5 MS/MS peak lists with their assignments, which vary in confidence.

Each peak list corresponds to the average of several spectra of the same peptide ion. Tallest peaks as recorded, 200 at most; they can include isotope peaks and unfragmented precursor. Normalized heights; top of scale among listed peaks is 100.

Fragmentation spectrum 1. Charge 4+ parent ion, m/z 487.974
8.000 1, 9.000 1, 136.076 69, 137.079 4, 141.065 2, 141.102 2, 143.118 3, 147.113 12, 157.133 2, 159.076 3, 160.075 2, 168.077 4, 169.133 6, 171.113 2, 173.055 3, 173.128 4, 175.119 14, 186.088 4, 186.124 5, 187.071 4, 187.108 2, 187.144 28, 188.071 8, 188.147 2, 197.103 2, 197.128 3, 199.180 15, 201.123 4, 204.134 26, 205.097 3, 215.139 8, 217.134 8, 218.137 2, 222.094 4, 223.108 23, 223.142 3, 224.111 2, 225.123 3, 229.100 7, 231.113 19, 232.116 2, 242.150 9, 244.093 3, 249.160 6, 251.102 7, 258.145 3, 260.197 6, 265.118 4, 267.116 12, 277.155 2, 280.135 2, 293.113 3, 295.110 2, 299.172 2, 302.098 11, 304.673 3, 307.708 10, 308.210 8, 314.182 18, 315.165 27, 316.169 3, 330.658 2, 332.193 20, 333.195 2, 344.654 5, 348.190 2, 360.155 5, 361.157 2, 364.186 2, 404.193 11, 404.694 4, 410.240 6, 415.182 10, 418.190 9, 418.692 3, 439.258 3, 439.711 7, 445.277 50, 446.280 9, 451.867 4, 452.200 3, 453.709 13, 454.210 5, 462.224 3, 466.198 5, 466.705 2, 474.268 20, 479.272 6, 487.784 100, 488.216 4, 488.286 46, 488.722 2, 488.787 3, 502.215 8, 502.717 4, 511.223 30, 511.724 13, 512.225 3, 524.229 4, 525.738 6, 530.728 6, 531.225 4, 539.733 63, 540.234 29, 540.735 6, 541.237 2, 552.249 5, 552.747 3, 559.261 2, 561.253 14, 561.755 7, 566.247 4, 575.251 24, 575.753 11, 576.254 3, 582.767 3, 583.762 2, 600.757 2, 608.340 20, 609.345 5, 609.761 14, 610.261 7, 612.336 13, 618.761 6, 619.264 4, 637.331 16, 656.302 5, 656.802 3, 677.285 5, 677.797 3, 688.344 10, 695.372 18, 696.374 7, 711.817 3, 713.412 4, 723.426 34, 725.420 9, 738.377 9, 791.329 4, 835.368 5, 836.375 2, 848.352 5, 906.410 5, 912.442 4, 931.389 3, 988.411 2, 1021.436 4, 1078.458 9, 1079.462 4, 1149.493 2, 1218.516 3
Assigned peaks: 136.08 = Y immonium | 137.08 = Y immonium isotope | 147.11 = y1 | 187.14 = a2 | 188.15 = a2 isotope | 197.13 = b2-H2O | 215.14 = b2 | 258.15 = y2-H2O | 582.77 = y10(2+) | 656.30 = y11(2+) | 656.80 = y11(2+) isotope | 711.82 = y12-H2O(2+) | 912.44 = y8
Peptide: TLMYEFN(deam)HSHPSEVEK (probable, 90%)
Modified residues: deamidation on N7 | Chemical formula: C86H125N21O29S | Stretches of unproven order: T1-L2, M3-E5, N7-H8, S9-E15

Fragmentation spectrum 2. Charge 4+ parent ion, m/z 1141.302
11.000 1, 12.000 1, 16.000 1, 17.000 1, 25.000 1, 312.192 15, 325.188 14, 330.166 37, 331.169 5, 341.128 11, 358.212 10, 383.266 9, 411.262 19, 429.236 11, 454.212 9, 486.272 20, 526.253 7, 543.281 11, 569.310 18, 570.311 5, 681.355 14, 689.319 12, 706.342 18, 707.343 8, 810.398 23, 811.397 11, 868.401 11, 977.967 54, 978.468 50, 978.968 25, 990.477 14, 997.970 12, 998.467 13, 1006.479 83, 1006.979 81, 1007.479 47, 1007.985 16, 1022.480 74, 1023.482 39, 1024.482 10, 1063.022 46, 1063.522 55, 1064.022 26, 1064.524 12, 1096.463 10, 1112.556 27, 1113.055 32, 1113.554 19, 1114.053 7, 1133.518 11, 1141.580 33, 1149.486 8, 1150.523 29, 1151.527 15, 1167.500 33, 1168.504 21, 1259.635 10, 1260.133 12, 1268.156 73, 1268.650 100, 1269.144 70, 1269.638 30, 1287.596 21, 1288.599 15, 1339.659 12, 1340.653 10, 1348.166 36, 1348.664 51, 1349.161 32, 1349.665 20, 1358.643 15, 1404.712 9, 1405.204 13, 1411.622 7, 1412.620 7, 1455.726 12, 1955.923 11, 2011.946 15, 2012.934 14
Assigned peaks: 312.19 = internal PTL | 325.19 = internal LGPG | 330.17 = b3 | 331.17 = b3 isotope | 358.21 = internal PFI | 383.27 = internal LVLG | 411.26 = internal PTLV | 429.24 = b4 | 454.21 = y7-H2O(2+) | 526.25 = b5-NH3 | 543.28 = b5 | 681.36 = y5 | 689.32 = b6-NH3 | 706.34 = b6 | 707.34 = b6 isotope | 810.40 = y6 | 811.40 = y6 isotope | 977.97 = y17(2+) | 978.47 = y17(2+) isotope | 978.97 = y17(2+) 2nd isotope | 997.97 = y18-NH3(2+) | 998.47 = y18-NH3(2+) isotope | 1006.48 = y18(2+) | 1006.98 = y18(2+) isotope | 1007.48 = y18(2+) 2nd isotope | 1007.99 = y18(2+) 3rd isotope | 1022.48 = y8 | 1023.48 = y8 isotope | 1024.48 = y8 2nd isotope | 1063.02 = y19(2+) | 1063.52 = y19(2+) isotope | 1064.02 = y19(2+) 2nd isotope | 1064.52 = y19(2+) 3rd isotope | 1096.46 = b9 | 1112.56 = y20(2+) | 1113.06 = y20(2+) isotope | 1113.55 = y20(2+) 2nd isotope | 1114.05 = y20(2+) 3rd isotope | 1133.52 = y9-NH3 | 1149.49 = b10-H2O | 1167.50 = b10 | 1168.50 = b10 isotope | 1259.64 = y23-NH3(2+) | 1260.13 = y23-NH3(2+) isotope | 1268.16 = y23(2+) | 1268.65 = y23(2+) isotope | 1269.14 = y23(2+) 2nd isotope | 1269.64 = y23(2+) 3rd isotope | 1287.60 = y10 | 1288.60 = y10 isotope | 1339.66 = y24-NH3(2+) | 1348.17 = y24(2+) | 1348.66 = y24(2+) isotope | 1349.16 = y24(2+) 2nd isotope | 1349.67 = y24(2+) 3rd isotope | 1358.64 = y11 | 1404.71 = y25(2+) | 1405.20 = y25(2+) isotope | 1411.62 = b12 | 1412.62 = b12 isotope | 2011.95 = y18 | 2012.93 = y18 isotope
Peptide: TEVVNYC(cam)TEAPFIQ(deam)TLC(cam)PTLVLGPGSINQAHQPDEYLETR (confident, 99%)
Modified residues: carbamidomethylation on C7, deamidation on Q14 and carbamidomethylation on C17 | Chemical formula: C200H309N51O67S2 | Stretches of unproven order: T1-V3, C7-E9, P11-F12, I13-T15, P18-L20, P24-Q29, H31-Q32, P33-D34, Y36-R40

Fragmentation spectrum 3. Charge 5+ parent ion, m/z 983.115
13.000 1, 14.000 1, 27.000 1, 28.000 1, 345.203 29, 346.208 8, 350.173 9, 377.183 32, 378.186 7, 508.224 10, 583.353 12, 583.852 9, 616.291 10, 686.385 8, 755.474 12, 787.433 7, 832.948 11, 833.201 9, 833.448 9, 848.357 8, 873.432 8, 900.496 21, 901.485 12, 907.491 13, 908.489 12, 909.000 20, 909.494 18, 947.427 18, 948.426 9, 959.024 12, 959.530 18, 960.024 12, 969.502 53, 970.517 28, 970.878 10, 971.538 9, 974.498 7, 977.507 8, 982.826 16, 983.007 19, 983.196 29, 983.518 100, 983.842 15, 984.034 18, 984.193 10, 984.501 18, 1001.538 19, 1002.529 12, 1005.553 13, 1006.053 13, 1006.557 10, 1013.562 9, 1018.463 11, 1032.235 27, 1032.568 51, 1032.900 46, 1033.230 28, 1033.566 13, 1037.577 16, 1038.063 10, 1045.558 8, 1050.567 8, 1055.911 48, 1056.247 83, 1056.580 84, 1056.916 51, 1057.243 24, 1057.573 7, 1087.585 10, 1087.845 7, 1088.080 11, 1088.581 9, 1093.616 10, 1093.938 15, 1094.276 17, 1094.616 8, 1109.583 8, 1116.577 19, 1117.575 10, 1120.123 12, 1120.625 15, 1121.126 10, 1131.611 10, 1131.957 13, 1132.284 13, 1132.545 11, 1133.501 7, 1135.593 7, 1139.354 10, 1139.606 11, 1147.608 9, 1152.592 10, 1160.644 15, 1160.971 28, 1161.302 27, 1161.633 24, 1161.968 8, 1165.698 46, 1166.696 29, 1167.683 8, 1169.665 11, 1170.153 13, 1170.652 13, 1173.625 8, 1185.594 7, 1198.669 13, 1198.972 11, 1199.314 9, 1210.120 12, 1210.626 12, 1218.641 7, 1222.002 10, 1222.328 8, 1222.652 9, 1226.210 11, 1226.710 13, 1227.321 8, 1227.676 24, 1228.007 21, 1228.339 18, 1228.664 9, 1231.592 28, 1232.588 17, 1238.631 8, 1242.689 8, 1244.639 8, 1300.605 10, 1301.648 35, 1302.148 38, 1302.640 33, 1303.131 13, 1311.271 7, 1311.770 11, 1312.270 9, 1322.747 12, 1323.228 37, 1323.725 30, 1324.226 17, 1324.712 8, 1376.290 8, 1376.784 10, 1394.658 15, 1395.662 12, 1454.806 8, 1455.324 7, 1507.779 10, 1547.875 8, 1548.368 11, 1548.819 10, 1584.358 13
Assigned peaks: 377.18 = b3 | 378.19 = b3 isotope | 508.22 = b4 | 583.35 = y11(2+) | 583.85 = y11(2+) isotope | 755.47 = y7 | 848.36 = b8 | 947.43 = b9 | 948.43 = b9 isotope | 1005.55 = y18(2+) | 1006.05 = y18(2+) isotope | 1006.56 = y18(2+) 2nd isotope | 1018.46 = b10 | 1032.24 = y29(3+) | 1032.57 = y29(3+) isotope | 1032.90 = y29(3+) 2nd isotope | 1033.23 = y29(3+) 3rd isotope | 1055.91 = y30(3+) | 1056.25 = y30(3+) isotope | 1056.58 = y30(3+) 2nd isotope | 1056.92 = y30(3+) 3rd isotope | 1093.62 = y31(3+) | 1093.94 = y31(3+) isotope | 1094.28 = y31(3+) 2nd isotope | 1094.62 = y31(3+) 3rd isotope | 1120.12 = y20(2+) | 1120.63 = y20(2+) isotope | 1121.13 = y20(2+) 2nd isotope | 1132.55 = b11 | 1135.59 = b33(3+) | 1160.64 = y21-H2O(2+) | 1165.70 = y11 | 1166.70 = y11 isotope | 1167.68 = y11 2nd isotope | 1169.67 = y21(2+) | 1170.15 = y21(2+) isotope | 1170.65 = y21(2+) 2nd isotope | 1198.67 = y34(3+) | 1226.21 = y22(2+) | 1226.71 = y22(2+) isotope | 1227.68 = y35(3+) | 1228.01 = y35(3+) isotope | 1228.34 = y35(3+) 2nd isotope | 1228.66 = y35(3+) 3rd isotope | 1231.59 = b12 | 1232.59 = b12 isotope | 1300.61 = b13-H2O | 1311.27 = y24(2+) | 1311.77 = y24(2+) isotope | 1312.27 = y24(2+) 2nd isotope | 1454.81 = y27(2+) | 1455.32 = y27(2+) isotope | 1547.88 = y29(2+) | 1548.37 = y29(2+) isotope
Peptide: TQFMGPEGVANVSLSN(deam)IAGESAEGLLVTKPKNYDQVPANKPIVDAIK (likely, 75%) or TQFMGPEGVAN(deam)VSLSNIAGESAEGLLVTKPKNYDQVPANKPIVDAIK (unlikely, 15%)

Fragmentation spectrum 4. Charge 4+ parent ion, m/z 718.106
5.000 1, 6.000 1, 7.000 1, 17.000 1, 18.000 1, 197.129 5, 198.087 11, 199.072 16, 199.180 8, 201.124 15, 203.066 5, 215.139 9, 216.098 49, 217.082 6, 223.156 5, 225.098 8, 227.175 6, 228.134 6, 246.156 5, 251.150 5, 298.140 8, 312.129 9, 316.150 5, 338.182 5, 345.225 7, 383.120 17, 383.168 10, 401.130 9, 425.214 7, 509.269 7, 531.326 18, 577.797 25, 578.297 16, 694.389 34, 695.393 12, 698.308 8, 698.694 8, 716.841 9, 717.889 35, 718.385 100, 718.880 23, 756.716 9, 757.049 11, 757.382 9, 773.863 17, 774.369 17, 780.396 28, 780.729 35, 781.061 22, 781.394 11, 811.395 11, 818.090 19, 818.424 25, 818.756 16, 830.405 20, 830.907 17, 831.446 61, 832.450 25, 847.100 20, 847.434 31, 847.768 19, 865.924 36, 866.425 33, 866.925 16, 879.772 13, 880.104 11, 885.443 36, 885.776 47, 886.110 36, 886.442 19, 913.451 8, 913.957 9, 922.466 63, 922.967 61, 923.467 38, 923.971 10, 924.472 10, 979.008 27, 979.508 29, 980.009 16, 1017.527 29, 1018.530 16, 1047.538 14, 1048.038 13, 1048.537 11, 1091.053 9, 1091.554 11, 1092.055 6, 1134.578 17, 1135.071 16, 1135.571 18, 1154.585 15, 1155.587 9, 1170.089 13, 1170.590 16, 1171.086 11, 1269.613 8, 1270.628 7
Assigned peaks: 198.09 = b2-H2O | 199.07 = b2-NH3 | 199.18 = internal IL-CO | 201.12 = internal SI | 203.07 = internal N(deam)S | 216.10 = b2 | 223.16 = internal HI-CO | 225.10 = internal SH | 227.18 = internal IL | 228.13 = internal LN | 246.16 = y2 | 251.15 = internal HI | 298.14 = internal N(deam)SI-H2O | 312.13 = internal SSH | 316.15 = internal N(deam)SI | 338.18 = internal SHI | 345.23 = y3 | 383.17 = internal ASSH | 401.13 = b4-NH3 | 425.21 = internal SSHI | 509.27 = y8(2+) | 531.33 = y5 | 577.80 = y9(2+) | 578.30 = y9(2+) isotope | 694.39 = y6 | 695.39 = y6 isotope | 698.69 = y17(3+) | 756.72 = y19(3+) | 757.05 = y19(3+) isotope | 757.38 = y19(3+) 2nd isotope | 773.86 = y12(2+) | 774.37 = y12(2+) isotope | 818.09 = y21(3+) | 818.42 = y21(3+) isotope | 818.76 = y21(3+) 2nd isotope | 830.41 = y13(2+) | 830.91 = y13(2+) isotope | 831.45 = y7 | 832.45 = y7 isotope | 847.10 = y22(3+) | 847.43 = y22(3+) isotope | 847.77 = y22(3+) 2nd isotope | 865.92 = y14(2+) | 866.43 = y14(2+) isotope | 866.93 = y14(2+) 2nd isotope | 885.44 = y23(3+) | 885.78 = y23(3+) isotope | 886.11 = y23(3+) 2nd isotope | 886.44 = y23(3+) 3rd isotope | 922.47 = y15(2+) | 922.97 = y15(2+) isotope | 923.47 = y15(2+) 2nd isotope | 923.97 = y15(2+) 3rd isotope | 979.01 = y16(2+) | 979.51 = y16(2+) isotope | 980.01 = y16(2+) 2nd isotope | 1017.53 = y8 | 1018.53 = y8 isotope | 1047.54 = y17(2+) | 1048.04 = y17(2+) isotope | 1048.54 = y17(2+) 2nd isotope | 1091.05 = y18(2+) | 1091.55 = y18(2+) isotope | 1092.06 = y18(2+) 2nd isotope | 1134.58 = y19(2+) | 1135.07 = y19(2+) isotope | 1135.57 = y19(2+) 2nd isotope | 1154.59 = y9 | 1155.59 = y9 isotope | 1269.61 = y10 | 1270.63 = y10 isotope
Peptide: TNN(deam)SIASSHILALNYDHWHYSVVAR (probable, 85%) or TN(deam)NSIASSHILALNYDHWHYSVVAR (unlikely, 15%)
Modified residues: deamidation on N3 | Chemical formula: C128H189N37O39 | Stretches of unproven order: T1-N2, I5-A6, N14-Y15, S21-V22, A24-R25

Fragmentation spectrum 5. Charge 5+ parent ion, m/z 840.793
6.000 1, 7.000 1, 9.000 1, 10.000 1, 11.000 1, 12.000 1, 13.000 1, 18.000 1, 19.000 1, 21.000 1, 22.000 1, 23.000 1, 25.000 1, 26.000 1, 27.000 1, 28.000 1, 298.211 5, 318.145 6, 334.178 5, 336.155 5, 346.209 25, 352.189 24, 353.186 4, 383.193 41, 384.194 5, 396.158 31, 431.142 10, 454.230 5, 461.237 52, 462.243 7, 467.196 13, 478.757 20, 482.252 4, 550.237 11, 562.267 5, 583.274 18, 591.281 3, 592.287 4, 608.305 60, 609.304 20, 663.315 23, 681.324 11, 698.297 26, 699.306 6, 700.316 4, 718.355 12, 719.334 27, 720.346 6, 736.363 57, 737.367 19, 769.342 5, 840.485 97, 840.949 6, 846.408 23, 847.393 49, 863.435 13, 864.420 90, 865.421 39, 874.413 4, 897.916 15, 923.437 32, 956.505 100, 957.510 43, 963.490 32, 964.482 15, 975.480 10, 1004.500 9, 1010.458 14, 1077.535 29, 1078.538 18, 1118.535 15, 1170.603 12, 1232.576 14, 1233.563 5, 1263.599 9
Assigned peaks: 318.15 = internal YAT-H2O | 336.16 = internal YAT | 346.21 = y3 | 383.19 = internal PGID | 384.19 = internal PGID isotope | 396.16 = b3 | 431.14 = internal DAEN(deam) | 454.23 = internal PGIDA | 461.24 = y4 | 462.24 = y4 isotope | 467.20 = b4 | 482.25 = y8(2+) | 550.24 = b5-H2O | 562.27 = internal REEF | 583.27 = internal PGIDAE | 591.28 = y5-NH3 | 608.31 = y5 | 609.30 = y5 isotope | 663.32 = b6-H2O | 681.32 = b6 | 719.33 = y6-NH3 | 720.35 = y6-NH3 isotope | 736.36 = y6 | 737.37 = y6 isotope | 847.39 = y7-NH3 | 864.42 = y7 | 865.42 = y7 isotope | 897.92 = b16(2+) | 923.44 = y17(2+) | 963.49 = y8 | 964.48 = y8 isotope | 1010.46 = b9 | 1077.54 = y9 | 1078.54 = y9 isotope | 1263.60 = y11
Peptide: TMYATLEEAIDAAREEFLADNPGIDAEN(deam)ANVQQFN(deam)AQK (possible, 60%) or TMYATLEEAIDAAREEFLADN(deam)PGIDAENANVQQFN(deam)AQK (unlikely, 20%) or TMYATLEEAIDAAREEFLADNPGIDAENAN(deam)VQQFN(deam)AQK (unlikely, 10%)

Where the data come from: The sample material stems from Escherichia coli. The spectra were recorded with HCD fragmentation.